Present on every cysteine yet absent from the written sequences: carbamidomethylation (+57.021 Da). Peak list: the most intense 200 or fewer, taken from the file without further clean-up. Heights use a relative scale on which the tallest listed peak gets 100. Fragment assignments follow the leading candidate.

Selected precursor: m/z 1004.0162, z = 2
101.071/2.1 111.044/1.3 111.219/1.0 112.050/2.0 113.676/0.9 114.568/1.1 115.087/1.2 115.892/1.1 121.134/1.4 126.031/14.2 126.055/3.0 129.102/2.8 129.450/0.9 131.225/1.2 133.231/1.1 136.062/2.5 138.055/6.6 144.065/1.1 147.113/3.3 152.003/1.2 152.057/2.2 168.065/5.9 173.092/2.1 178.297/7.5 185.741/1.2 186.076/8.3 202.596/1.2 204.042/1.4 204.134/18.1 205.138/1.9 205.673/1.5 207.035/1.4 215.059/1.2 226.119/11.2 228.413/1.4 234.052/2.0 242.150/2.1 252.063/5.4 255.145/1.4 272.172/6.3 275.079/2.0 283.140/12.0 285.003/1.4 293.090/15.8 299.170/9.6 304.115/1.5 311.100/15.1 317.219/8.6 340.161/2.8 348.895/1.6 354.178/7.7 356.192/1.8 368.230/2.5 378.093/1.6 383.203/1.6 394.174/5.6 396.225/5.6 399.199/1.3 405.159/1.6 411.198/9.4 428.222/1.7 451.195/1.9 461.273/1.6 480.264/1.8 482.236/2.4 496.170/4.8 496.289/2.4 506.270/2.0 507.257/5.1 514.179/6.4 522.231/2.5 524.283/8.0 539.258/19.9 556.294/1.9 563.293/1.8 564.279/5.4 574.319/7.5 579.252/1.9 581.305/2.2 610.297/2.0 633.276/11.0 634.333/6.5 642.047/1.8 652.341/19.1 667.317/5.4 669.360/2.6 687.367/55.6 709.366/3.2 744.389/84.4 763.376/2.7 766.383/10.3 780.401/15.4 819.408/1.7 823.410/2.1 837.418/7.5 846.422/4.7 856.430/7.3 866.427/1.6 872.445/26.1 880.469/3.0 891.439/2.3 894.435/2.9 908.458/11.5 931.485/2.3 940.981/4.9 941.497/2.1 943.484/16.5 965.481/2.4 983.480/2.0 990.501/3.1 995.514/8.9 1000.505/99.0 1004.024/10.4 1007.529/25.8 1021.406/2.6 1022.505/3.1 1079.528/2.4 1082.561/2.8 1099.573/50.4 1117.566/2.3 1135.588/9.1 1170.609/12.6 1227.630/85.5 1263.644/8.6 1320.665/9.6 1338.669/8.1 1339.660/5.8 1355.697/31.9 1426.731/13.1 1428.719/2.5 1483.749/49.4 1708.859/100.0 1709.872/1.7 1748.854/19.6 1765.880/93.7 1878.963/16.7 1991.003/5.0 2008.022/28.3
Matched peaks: 1708.859 y19; 1000.505 y11; 1765.880 y20; 1227.630 y14; 744.389 y8; 687.367 y7; 1099.573 y12; 1483.749 y17; 1355.697 y15; 872.445 y9; 1007.529 b12; 539.258 internal PQGAQG; 1748.854 y20-17; 652.341 b8; 204.134 y2; 1878.963 y21; 943.484 y10; 780.401 b9; 1426.731 y16; 1170.609 y13; 283.140 internal GPQ; 908.458 b11; 226.119 internal PQ; 1320.665 b16; 299.170 b4; 1135.588 b14; 317.219 y3; 1263.644 b15; 1338.669 y15-17; 524.283 b6; 354.178 internal PQGA; 574.319 y6; 837.418 b10; 634.333 b8-18; 396.225 b5; 564.279 b7-17; 507.257 b6-17; 846.422 y19-17^2; 147.113 y1; 990.501 b12-17; 880.469 a11; 340.161 internal GPQG; 129.102 y1-18; 763.376 b9-17; 669.360 y7-18; 368.230 a5; 482.236 internal PQGAQ; 496.289 a6; 891.439 b11-17; 1117.566 b14-18; 581.305 b7; 242.150 b3; 101.071 a2; 983.480 y11-17; 506.270 b6-18; 205.138 y2 isotope; 563.293 b7-18; 356.192 internal QGAV; 1709.872 y19 isotope; 819.408 b10-18; 461.273 y5
Best match: GAIGPQGAQGAVGAQGP[+15.9949]P[+15.9949]GSIGK, 0.75
Precursor neutral mass: 2006.018 Da

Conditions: The biological source of the sample is Exaiptasia diaphana. Experimental condition: material: whole anemones; extract: TiO2 phosphopeptide enrichment after high pH fractionation. Cleavage enzyme: trypsin. Fragment peaks have been charge-reduced to 1+ wherever their charge could be determined.